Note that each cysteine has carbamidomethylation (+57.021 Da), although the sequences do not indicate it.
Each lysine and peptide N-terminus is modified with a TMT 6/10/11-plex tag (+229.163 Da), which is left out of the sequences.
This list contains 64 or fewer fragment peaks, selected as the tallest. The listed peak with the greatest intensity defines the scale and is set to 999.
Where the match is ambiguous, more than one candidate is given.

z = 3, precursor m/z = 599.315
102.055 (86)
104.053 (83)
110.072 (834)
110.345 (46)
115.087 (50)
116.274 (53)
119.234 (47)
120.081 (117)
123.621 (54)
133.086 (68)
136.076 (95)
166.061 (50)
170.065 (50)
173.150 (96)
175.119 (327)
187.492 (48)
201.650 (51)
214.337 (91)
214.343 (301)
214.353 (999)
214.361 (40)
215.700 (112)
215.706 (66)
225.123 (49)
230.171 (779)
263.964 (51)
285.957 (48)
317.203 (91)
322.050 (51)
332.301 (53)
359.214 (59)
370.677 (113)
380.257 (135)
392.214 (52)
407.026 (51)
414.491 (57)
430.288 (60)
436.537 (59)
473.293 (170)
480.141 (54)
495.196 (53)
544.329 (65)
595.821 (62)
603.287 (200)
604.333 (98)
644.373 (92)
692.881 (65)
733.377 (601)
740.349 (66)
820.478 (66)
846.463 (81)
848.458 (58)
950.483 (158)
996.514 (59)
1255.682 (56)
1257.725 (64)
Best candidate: AATMEIPIHGNGEAR [0.99]
Mods: only the fixed ones
Formula: C73[13C]4H127N22[15N]O24S
Calculated mass: 1794.9250 Da
Intensity explained: 48%
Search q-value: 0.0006
Source protein: Arfaptin-2 (ARFIP2, P53365)
Taxon: Homo sapiens
Order not shown by the fragments: A1-T3, P7-I8, G10-A14
Fragment annotation:
102.055 (86) <immonium E>
104.053 (83) <immonium M>
110.072 (834) <immonium H>
110.345 (46) <?>
115.087 (50) <?>
116.274 (53) <?>
119.234 (47) <?>
120.081 (117) <?>
123.621 (54) <?>
133.086 (68) <?>
136.076 (95) <?>
166.061 (50) <?>
170.065 (50) <?>
173.150 (96) <?>
175.119 (327) <y1>
187.492 (48) <?>
201.650 (51) <?>
214.337 (91) <?>
214.343 (301) <?>
214.353 (999) <?>
214.361 (40) <?>
215.700 (112) <?>
215.706 (66) <?>
225.123 (49) <?>
230.171 (779) <whole tag>
263.964 (51) <?>
285.957 (48) <?>
317.203 (91) <?>
322.050 (51) <?>
332.301 (53) <?>
359.214 (59) <?>
370.677 (113) <y7^2>
380.257 (135) <?>
392.214 (52) <?>
407.026 (51) <?>
414.491 (57) <?>
430.288 (60) <?>
436.537 (59) <?>
473.293 (170) <b3>
480.141 (54) <?>
495.196 (53) <?>
544.329 (65) <?>
595.821 (62) <?>
603.287 (200) <y6>
604.333 (98) <b4>
644.373 (92) <?>
692.881 (65) <?>
733.377 (601) <b5>
740.349 (66) <y7>
820.478 (66) <?>
846.463 (81) <b6>
848.458 (58) <?>
950.483 (158) <y9>
996.514 (59) <?>
1255.682 (56) <?>
1257.725 (64) <?>

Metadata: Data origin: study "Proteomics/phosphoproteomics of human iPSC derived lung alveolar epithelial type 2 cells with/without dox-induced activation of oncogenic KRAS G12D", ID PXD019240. Origin (species): Homo sapiens. Experimental condition: strain: iPSC line with NKX2-1 GFP and SFTPC tdTomato reporters; material: iPSC-derived alveolar epithelial type 2 cells; genotype: doxycycline-inducible KRAS G12D in AAVS1; extract: whole proteome; tmt mix: doxycycline vs vehicle. Peptides were generated by digestion with trypsin. Acquired on Q Exactive HF-X. Fragments with a clear isotope pattern were recalculated as singly charged ions.